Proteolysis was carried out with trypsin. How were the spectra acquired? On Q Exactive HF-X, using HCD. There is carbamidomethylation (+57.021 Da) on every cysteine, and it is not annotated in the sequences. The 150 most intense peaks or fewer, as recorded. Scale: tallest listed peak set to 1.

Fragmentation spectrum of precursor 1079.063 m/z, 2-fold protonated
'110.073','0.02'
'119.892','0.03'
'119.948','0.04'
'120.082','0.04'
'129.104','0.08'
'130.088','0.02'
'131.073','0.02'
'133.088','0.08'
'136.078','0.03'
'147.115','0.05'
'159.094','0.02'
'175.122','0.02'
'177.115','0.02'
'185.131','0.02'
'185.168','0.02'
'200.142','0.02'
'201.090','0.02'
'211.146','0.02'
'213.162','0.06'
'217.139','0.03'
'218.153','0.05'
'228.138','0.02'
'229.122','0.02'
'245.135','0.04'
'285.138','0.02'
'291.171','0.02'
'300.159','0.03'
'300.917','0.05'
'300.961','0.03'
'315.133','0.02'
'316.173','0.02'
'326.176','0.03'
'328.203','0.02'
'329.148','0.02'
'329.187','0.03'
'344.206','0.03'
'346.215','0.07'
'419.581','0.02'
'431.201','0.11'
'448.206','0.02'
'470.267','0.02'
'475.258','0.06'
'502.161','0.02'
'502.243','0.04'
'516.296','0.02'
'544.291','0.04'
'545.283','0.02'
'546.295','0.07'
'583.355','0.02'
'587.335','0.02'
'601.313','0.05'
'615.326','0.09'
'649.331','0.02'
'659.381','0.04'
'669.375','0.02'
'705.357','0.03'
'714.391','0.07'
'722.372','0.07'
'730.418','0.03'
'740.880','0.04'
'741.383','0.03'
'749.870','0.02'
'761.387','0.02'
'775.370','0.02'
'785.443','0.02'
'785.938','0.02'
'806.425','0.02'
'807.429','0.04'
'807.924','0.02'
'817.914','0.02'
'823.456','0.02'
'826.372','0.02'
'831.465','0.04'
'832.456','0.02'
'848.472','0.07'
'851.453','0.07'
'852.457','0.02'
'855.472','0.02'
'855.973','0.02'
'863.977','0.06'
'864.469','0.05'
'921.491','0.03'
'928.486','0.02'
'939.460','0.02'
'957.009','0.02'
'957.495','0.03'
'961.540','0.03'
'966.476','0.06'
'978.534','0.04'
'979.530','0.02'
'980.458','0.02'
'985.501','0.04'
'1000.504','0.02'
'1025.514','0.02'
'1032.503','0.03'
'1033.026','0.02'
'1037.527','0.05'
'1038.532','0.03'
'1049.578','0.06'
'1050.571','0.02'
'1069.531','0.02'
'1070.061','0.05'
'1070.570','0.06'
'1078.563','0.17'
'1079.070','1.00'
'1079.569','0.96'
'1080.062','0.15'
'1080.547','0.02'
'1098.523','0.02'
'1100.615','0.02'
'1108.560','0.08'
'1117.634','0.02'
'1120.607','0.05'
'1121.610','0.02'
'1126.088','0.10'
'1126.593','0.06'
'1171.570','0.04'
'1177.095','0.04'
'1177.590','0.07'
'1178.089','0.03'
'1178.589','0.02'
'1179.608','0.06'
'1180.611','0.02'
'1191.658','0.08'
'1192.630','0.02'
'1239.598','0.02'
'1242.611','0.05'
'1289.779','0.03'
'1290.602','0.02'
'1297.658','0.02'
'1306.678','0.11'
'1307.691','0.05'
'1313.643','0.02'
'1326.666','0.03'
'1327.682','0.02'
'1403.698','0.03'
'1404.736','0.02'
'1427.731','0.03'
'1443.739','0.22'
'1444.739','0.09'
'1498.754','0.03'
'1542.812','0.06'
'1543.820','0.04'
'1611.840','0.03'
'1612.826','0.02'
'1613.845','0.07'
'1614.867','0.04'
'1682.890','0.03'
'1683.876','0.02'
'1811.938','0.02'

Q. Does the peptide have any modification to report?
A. Negative.

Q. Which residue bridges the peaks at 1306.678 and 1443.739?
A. The difference is 137.061, which corresponds to histidine (H), residue mass 137.059.

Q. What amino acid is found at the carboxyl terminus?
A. Lysine (K)

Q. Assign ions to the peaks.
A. 147.12 [y1], 218.15 [y2], 346.22 [y3], 475.26 [y4], 546.30 [y5], 659.38 [y6], 730.42 [y7], 831.47 [y8], 978.53 [y9], 1049.58 [y10], 1120.61 [y11], 1191.66 [y12], 1306.68 [y13], 1443.74 [y14], 722.37 [y14++], 1542.81 [y15], 1613.85 [y16], 807.43 [y16++], 863.98 [y17++], 921.49 [y18++], 957.01 [y19++], 245.14 [b2], 316.17 [b3], 431.20 [b4], 544.29 [b5], 615.33 [b6], 714.39 [b7], 851.45 [b8], 966.48 [b9], 1037.53 [b10], 1108.56 [b11], 1179.61 [b12], 1326.67 [b13], 1427.73 [b14], 1498.75 [b15], 749.87 [b15++], 1611.84 [b16], 806.43 [b16++], 1682.89 [b17], 1811.94 [b18], 129.10 [y1-H2O], 130.09 [y1-NH3], 200.14 [y2-H2O], 328.20 [y3-H2O], 329.19 [y3-NH3], 705.36 [b14-H2O++], 740.88 [b15-H2O++], 217.14 [a2], 516.30 [a5], 823.46 [a8], 1070.06 [precursor-H2O++], 1079.07 [precursor++], 185.13 [int. LA], 201.09 [int. AE], 229.12 [int. DI], 300.16 [int. LAD], 329.15 [int. AEQ], 110.07 [H immonium], 120.08 [F immonium], 741.38 [b15-H2O++ iso1], 807.92 [y16++ iso1], 852.46 [b8 iso1], 979.53 [y9 iso1], 1038.53 [b10 iso1], 1070.57 [precursor-H2O++ iso1], 1079.57 [precursor++ iso1], 1080.06 [precursor++ iso2], 1121.61 [y11 iso1], 1180.61 [b12 iso1], 1307.69 [y13 iso1], 1444.74 [y14 iso1], 1543.82 [y15 iso1]

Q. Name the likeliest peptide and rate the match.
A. MLADIAVHDAAAFTALAEQAK
P(correct): 0.90
Also possible: none found

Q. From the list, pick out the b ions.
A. b2, b3, b4, b5, b6, b7, b8, b9, b10, b11, b12, b13, b14, b15, b16, b17 and b18.

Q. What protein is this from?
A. Large ribosomal subunit protein bL20 (rplT, A0A2R7ZZB3, Carnobacterium divergens), residues 94 to 114; number of other genes with the same peptide: 1.

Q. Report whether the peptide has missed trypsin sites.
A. The peptide contains none.